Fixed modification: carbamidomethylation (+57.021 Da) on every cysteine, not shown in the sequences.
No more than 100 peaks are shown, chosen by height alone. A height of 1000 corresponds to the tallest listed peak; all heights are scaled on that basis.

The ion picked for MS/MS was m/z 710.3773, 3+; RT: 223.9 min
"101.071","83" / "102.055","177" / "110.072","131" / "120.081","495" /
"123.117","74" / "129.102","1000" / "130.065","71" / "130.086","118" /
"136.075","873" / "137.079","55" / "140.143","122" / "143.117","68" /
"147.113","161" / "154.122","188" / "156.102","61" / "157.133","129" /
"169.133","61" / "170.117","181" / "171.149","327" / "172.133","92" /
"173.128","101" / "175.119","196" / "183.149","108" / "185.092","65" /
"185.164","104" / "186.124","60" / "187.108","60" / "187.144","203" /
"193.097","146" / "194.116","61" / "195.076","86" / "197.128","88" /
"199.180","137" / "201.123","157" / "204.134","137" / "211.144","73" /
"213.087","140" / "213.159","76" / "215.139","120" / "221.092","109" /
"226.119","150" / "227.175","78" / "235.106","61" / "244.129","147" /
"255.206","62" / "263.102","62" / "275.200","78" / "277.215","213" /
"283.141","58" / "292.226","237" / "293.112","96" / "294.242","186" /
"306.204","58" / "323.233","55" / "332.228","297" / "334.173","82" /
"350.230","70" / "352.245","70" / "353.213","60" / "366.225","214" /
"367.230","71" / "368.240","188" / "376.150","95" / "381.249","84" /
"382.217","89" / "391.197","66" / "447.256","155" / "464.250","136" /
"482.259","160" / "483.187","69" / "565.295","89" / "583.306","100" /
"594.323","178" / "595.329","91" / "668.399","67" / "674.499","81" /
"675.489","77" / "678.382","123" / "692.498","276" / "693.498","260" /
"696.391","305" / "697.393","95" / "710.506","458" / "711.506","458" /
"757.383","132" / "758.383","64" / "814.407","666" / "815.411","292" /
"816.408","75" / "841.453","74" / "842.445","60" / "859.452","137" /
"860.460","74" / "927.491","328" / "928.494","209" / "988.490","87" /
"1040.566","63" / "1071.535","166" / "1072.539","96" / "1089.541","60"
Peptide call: (pyro)-QLKETLYETIIGYFDKGK
Reliability: secure, 99%
Mods: cyclisation to pyroglutamate on the N-terminus
Error: +0.4 ppm
Intensity explained: 51%
Cleavages seen: 15 of 17
Taxon: Homo sapiens
Order not fixed by the main ion series: Q1-K3
Fragment ions:
101.071: immonium Q
102.055: immonium E
120.081: immonium F
129.102: y1-H2O
130.086: y1-NH3
136.075: immonium Y
137.079: immonium Y M+1
147.113: y1
186.124: y2-H2O
187.108: y2-NH3
197.128: a2
204.134: y2
332.228: y3
334.173: int. IGY
353.213: b3
391.197: int. FDK
447.256: y4
464.250: y8++
482.259: b4
483.187: int. GYFD
565.295: b5-H2O
583.306: b5
594.323: y5
595.329: y5 M+1
668.399: a6
678.382: b6-H2O
696.391: b6
697.393: b6 M+1
757.383: y6
758.383: y6 M+1
814.407: y7
815.411: y7 M+1
816.408: y7 M+2
859.452: b7
860.460: b7 M+1
927.491: y8
928.494: y8 M+1
988.490: b8
1040.566: y9
1071.535: b9-H2O
1072.539: b9-H2O M+1
1089.541: b9

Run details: The sample was prepared from Homo sapiens. Digestion enzyme: trypsin. Peptide fragmentation: HCD.